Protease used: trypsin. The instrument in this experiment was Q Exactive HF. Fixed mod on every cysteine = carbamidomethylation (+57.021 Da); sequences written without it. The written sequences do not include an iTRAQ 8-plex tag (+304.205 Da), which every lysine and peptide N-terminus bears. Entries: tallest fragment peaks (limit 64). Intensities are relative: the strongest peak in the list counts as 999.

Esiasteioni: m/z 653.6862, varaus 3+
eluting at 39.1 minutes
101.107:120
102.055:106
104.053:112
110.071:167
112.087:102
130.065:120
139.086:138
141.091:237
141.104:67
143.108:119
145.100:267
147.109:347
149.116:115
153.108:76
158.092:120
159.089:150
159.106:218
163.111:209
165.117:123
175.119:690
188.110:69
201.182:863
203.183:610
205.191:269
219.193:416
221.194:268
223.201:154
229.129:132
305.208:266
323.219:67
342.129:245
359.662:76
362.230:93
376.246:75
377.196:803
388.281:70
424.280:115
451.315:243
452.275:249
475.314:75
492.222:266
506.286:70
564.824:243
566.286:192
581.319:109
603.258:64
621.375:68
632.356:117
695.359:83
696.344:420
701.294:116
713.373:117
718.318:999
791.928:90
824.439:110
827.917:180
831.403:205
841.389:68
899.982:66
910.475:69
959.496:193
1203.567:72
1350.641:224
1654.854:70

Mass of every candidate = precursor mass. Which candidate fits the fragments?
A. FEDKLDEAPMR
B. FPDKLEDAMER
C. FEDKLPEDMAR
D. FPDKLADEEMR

C: FEDKLPEDMAR.

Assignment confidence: secure, 99%
Ion assignments: 102.055: immonium E; 104.053: immonium M; 112.087: immonium R-NH3; 158.092: y1-NH3; 175.119: y1; 229.129: y2-NH3; 342.129: int. PED; 359.662: y6++; 377.196: y3; 424.280: a1; 452.275: b1; 492.222: y4; 564.824: b4++; 581.319: b2; 603.258: y5-H2O; 621.375: b5++; 632.356: y8++; 696.344: b3; 701.294: y6-NH3; 718.318: y6; 791.928: b8++; 831.403: y7